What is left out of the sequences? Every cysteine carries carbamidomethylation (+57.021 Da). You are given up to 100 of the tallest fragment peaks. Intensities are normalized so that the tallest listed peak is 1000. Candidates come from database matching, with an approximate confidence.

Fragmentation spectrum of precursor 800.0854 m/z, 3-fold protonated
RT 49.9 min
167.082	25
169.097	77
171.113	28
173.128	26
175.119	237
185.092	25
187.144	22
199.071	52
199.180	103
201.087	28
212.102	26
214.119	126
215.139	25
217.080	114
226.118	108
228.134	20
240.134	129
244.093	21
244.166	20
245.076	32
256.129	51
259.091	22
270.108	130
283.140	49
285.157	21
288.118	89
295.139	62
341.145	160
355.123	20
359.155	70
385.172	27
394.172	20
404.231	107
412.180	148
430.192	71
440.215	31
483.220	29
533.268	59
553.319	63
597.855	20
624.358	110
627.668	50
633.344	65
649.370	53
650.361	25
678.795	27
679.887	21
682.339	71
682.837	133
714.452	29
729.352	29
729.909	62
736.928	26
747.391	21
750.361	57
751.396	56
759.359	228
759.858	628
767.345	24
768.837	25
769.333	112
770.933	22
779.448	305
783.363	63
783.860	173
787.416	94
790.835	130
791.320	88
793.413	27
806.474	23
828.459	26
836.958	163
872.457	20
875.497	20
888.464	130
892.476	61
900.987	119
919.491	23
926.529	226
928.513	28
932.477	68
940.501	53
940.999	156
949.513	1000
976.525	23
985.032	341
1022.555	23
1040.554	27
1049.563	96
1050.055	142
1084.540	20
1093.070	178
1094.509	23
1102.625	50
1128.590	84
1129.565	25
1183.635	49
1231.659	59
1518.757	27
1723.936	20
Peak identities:
ion	m/z
y16++	949.513
y17++	985.032
y13++	779.448
y1	175.119
y19++	1093.070
y14++	836.958
int(PQD)	341.145
y16-NH3++	940.999
b5-H2O	412.180
int(ASE-H2O)	270.108
b3	214.119
y15++	900.987
y18++	1049.563
int(ASE)	288.118
y20++	1128.590
b5	430.192
int(AASE)	359.155
y12++	729.909
y15-NH3++	892.476
y16-H2O++	940.501
b4-H2O	283.140
int(PQDV)	440.215
b6-H2O	483.220
int(SEAP)	385.172
y18-H2O++	1040.554
y17-NH3++	976.525
y13-NH3++	770.933
y10++	597.855
Shortlist:
1) AAASEAPQDVTYAQLHSLTLRR	99%
Molecular formula: C103H168N32O34; Monoisotopic mass: 2397.2401 Da; Explained intensity: 45%

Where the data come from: The sample was sourced from Homo sapiens. Conditions of this sample: clinical group: rheumatoid arthritis; material: CD14+ monocytes; method: LC-MS/MS Q Exactive. Fragmentation by HCD.